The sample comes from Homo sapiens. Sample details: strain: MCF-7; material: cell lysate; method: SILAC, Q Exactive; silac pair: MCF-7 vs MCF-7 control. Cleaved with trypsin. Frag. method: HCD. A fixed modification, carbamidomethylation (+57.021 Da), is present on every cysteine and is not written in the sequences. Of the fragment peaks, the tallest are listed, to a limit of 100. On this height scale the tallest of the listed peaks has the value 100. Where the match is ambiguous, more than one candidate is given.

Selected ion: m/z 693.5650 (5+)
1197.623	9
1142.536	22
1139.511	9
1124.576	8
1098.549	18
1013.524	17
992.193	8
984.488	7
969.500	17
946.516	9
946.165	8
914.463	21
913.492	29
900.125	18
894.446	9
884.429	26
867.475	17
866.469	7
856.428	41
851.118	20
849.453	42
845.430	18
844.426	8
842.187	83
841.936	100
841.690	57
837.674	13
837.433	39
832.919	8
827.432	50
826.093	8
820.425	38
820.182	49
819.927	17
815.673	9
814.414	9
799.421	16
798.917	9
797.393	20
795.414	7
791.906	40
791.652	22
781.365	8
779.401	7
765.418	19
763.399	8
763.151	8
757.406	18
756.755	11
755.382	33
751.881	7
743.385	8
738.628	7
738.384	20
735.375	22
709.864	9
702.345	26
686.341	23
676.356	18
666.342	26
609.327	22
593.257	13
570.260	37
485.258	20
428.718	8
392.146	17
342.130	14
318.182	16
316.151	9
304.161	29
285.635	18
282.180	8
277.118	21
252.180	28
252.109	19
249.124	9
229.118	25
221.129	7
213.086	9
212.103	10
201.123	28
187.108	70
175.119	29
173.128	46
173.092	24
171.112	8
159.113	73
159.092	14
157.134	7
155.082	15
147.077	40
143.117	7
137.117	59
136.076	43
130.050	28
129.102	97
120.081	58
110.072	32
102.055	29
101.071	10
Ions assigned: 102.055: imm E, 110.072: imm H, 120.081: imm F, 159.113: a2, 175.119: y1, 187.108: b2, 277.118: y4-NH3^2, 282.180: b3-H2O, 285.635: y4^2, 304.161: y2, 316.151: int SLD, 342.130: int PDE, 428.718: y7^2, 485.258: y8^2, 570.260: y4, 609.327: y16^3, 755.382: y6, 756.755: y20^3, 798.917: y14^2, 799.421: y14^2 M+1, 827.432: y22^3, 849.453: y15^2, 851.118: y23^3, 856.428: y7, 894.446: b8-H2O, 900.125: y24^3, 913.492: y16^2, 969.500: y8, 1098.549: y9, 1124.576: b21-H2O^2, 1197.623: y10
Peptide call: VSLDVNHFAPDELTVKTKDGVVEITGKHEER with an M+1 precursor [0.85]
Mods: none
Intensity explained: 35%
Bond coverage: 16 of 30
Organism: Homo sapiens
Neutral mass: 3462.789 Da (M+1 peak)